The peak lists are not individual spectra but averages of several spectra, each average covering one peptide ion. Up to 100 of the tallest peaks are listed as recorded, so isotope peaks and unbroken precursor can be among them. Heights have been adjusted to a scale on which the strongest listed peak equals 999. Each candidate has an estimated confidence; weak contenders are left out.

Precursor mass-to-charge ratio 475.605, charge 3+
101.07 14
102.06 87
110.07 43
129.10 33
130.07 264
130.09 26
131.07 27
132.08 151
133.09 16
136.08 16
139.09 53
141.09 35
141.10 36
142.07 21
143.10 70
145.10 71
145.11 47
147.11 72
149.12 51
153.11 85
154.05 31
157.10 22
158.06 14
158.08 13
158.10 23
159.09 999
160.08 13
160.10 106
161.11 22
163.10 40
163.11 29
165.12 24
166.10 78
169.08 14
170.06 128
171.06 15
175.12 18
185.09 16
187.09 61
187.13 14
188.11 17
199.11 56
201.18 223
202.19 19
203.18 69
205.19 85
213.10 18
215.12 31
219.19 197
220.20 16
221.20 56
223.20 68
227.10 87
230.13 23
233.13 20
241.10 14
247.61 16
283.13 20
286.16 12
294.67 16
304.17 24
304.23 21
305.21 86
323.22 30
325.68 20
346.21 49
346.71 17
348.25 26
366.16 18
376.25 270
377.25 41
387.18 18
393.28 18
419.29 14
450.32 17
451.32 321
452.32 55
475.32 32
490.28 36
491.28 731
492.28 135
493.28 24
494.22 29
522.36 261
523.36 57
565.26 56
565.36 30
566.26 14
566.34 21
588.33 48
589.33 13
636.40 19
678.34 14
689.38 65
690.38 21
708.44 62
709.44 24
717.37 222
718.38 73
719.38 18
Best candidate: [iTRAQ8plex]-ADPEWAK[iTRAQ8plex] (99%)
PTMs: an iTRAQ 8-plex tag on the N-terminus and an iTRAQ 8-plex tag on K7; Chemical formula: C51[13C]14H101N15[15N]2O18; Calculated monoisotopic mass: 1423.7921 Da; Bond coverage: 6 of 6; From protein: Leucine--tRNA ligase (leuS, P07813); Stretches of unproven order: none
Marked peaks:
| m/z | ion |
|---|---|
| 102.06 | imm. E |
| 159.09 | imm. W |
| 160.10 | imm. W iso1 |
| 199.11 | internal-PE-CO |
| 227.10 | internal-PE |
| 305.21 | whole tag |
| 346.21 | y3-NH3++ |
| 346.71 | y3-NH3++ iso1 |
| 348.25 | a1 |
| 376.25 | b1 |
| 377.25 | b1 iso1 |
| 451.32 | y1 |
| 452.32 | y1 iso1 |
| 491.28 | b2 |
| 492.28 | b2 iso1 |
| 493.28 | b2 iso2 |
| 522.36 | y2 |
| 523.36 | y2 iso1 |
| 588.33 | b3 |
| 589.33 | b3 iso1 |
| 689.38 | a4 |
| 690.38 | a4 iso1 |
| 708.44 | y3 |
| 709.44 | y3 iso1 |
| 717.37 | b4 |
| 718.38 | b4 iso1 |
| 719.38 | b4 iso2 |

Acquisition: This sample is of Escherichia coli origin. Fragmentation | HCD.